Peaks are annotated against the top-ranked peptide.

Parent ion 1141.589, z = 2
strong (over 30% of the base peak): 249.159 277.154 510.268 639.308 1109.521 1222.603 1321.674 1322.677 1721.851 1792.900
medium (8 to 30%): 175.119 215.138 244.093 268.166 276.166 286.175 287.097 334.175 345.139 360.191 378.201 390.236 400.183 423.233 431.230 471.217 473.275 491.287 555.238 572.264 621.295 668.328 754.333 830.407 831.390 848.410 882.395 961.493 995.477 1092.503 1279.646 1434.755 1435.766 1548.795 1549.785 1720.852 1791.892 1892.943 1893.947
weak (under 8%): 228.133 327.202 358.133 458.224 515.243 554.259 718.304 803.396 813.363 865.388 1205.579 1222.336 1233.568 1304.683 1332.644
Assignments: 175.119 = y1, 215.138 = internal-LT, 228.133 = internal-NL, 244.093 = internal-AD[+57.0215], 249.159 = a2, 268.166 = internal-LTA-H2O, 276.166 = y2, 277.154 = b2, 286.175 = internal-LTA, 287.097 = internal-D[+57.0215]N, 327.202 = internal-NLV, 345.139 = internal-TAD[+57.0215], 358.133 = internal-AD[+57.0215]N, 360.191 = internal-YLT-H2O, 378.201 = internal-YLT, 390.236 = b3, 400.183 = internal-D[+57.0215]NL, 423.233 = y3, 458.224 = internal-LTAD[+57.0215], 471.217 = internal-AD[+57.0215]NL, 473.275 = b4-H2O, 491.287 = b4, 510.268 = y4, 621.295 = y5-H2O, 639.308 = y5, 754.333 = y6, 830.407 = b7-H2O, 831.390 = b7-NH3, 848.410 = b7, 882.395 = y7, 961.493 = b8, 995.477 = y8, 1092.503 = y9-NH3, 1109.521 = y9, 1205.579 = y10-NH3, 1222.603 = y10, 1321.674 = y11, 1322.677 = y11 iso1, 1434.755 = y12, 1435.766 = y12 iso1, 1548.795 = y13, 1720.852 = y14, 1721.851 = y14 iso1, 1791.892 = y15, 1892.943 = y16, 1893.947 = y16 iso1
Candidate peptides:
1. IYLTAD[+57.0215]NLVLNLQDESFTR: 90%
PTMs: carbamidomethylation on D6 | Formula: C101H160N26O34 | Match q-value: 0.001 | Source protein: Prohibitin-2 (PHB2, Q99623) | Position in protein: 271-289 | Organism: Homo sapiens

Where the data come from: Source organism: Homo sapiens. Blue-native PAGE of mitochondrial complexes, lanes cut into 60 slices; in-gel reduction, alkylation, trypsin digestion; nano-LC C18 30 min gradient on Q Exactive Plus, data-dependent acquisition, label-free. Proteolytic enzyme: trypsin. Fragmentation = HCD.